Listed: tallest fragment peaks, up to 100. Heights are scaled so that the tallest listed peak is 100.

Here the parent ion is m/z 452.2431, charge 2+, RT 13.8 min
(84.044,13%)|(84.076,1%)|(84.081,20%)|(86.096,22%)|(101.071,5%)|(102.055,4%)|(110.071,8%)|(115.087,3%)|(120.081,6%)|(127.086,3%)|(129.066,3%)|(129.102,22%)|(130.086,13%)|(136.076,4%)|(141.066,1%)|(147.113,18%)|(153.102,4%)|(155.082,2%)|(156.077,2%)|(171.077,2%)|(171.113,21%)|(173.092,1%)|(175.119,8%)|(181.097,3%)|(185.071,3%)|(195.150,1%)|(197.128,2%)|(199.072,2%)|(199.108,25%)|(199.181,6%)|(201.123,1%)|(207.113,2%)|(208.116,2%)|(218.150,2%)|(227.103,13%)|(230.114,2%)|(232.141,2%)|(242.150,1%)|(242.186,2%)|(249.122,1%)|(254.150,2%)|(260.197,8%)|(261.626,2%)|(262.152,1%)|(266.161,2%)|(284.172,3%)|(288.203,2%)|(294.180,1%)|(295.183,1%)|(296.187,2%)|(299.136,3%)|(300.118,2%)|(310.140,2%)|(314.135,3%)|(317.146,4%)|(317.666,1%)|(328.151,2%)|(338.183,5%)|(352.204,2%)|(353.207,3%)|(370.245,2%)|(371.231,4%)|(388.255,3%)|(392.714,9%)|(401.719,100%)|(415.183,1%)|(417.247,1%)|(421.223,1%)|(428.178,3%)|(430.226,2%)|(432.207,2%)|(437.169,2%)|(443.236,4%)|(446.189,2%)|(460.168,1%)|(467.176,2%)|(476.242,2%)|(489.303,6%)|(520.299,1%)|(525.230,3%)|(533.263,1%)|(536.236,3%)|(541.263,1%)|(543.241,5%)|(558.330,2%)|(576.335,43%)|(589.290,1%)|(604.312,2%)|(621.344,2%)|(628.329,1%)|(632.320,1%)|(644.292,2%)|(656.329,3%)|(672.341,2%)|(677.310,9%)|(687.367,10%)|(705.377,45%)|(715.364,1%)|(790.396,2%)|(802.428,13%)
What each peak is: 147.113 y1; 260.197 y2; 388.255 y3; 489.303 y4; 576.335 y5; 705.377 y6; 802.428 y7; 401.719 y7++; 199.108 b2; 328.151 b3; 415.183 b4; 644.292 b6; 129.102 y1-H2O; 130.086 y1-NH3; 242.186 y2-H2O; 370.245 y3-H2O; 371.231 y3-NH3; 558.330 y5-H2O; 687.367 y6-H2O; 392.714 y7-H2O++; 181.097 b2-H2O; 310.140 b3-H2O; 171.113 a2; 443.236 p-H2O++; 227.103 int. PE; 230.114 int. TQ; 242.150 int. QL; 299.136 int. STQ-H2O; 314.135 int. PES; 317.146 int. STQ; 430.226 int. STQL; 446.189 int. ESTQ; 543.241 int. PESTQ; 656.329 int. PESTQL; 84.044 imm E-H2O; 84.081 imm K-NH3; 86.096 imm L/I; 101.071 imm Q; 102.055 imm E
Leading candidate: TPESTQLK
How sure: secure, 99%
PTMs: none | Chemical formula: C38H66N10O15 | Calculated monoisotopic mass: 902.4709 Da | Mass error: +0.8 ppm | Backbone bonds with an ion: 7 of 7 | From protein: DUF7895 domain-containing protein (KIW84_074641, A0A9D4VS05) | Location: 63-70 | Taxon: Pisum sativum | Order not fixed by the main ion series: none

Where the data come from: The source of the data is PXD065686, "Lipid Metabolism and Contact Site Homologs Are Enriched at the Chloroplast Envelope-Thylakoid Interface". In terms of species, the sample is from Lathyrus oleraceus. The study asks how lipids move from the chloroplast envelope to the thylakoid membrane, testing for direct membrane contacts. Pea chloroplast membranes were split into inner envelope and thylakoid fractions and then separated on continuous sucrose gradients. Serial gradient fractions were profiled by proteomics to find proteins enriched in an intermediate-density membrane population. Sample details: material: chloroplast membrane fraction; extract: sucrose gradient membrane fraction, in-gel tryptic digest. Peptides were produced with trypsin as the protease. Instrument of acquisition: Orbitrap Eclipse.